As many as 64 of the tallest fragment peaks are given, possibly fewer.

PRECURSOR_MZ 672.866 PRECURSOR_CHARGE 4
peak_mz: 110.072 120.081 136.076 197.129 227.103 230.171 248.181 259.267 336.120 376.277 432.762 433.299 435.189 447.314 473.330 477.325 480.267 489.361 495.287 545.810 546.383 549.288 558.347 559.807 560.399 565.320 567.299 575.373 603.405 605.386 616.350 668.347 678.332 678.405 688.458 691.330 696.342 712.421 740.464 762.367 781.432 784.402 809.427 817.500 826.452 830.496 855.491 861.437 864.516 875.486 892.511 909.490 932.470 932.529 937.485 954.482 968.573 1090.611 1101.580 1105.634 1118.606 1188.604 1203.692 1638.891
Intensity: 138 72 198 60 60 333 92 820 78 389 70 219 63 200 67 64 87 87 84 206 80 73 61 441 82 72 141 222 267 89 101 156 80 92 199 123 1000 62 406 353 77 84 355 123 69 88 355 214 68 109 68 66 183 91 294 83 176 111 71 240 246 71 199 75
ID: (tmt)-SYSELQIGDYVVHIN(deam)HGIGK(tmt), high
Molecular formula: C116[13C]8H192N28[15N]2O36 | Explained intensity: 49% | Bonds covered: 14 of 19 | Neutral mass: 2687.435 Da | Order not fixed by the main ion series: S1-Y2, G8-V12
Peak identities: 376.28 is y_1 | 433.30 is y_2 | 546.38 is y_3 | 603.41 is y_4 | 740.46 is y_5 | 855.49 is y_6 | 968.57 is y_7 | 1105.63 is y_8 | 1638.89 is y_13 | 480.27 is b_2 | 567.30 is b_3 | 696.34 is b_4 | 809.43 is b_5 | 937.49 is b_6 | 549.29 is b_3-H2O | 678.33 is b_4-H2O | 668.35 is a_4 | 781.43 is a_5 | 909.49 is a_6 | 336.12 is GDY internal | 435.19 is GDYV internal | 110.07 is Imm-H | 136.08 is Imm-Y | 230.17 is tag ion

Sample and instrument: The sample is from Bacillus subtilis PY79. The sample: strain: PY79; material: mature spores; extract: high pH reversed-phase peptide fraction; fraction: 4. The proteins underwent trypsin digestion. What were the spectra measured on? Orbitrap Fusion.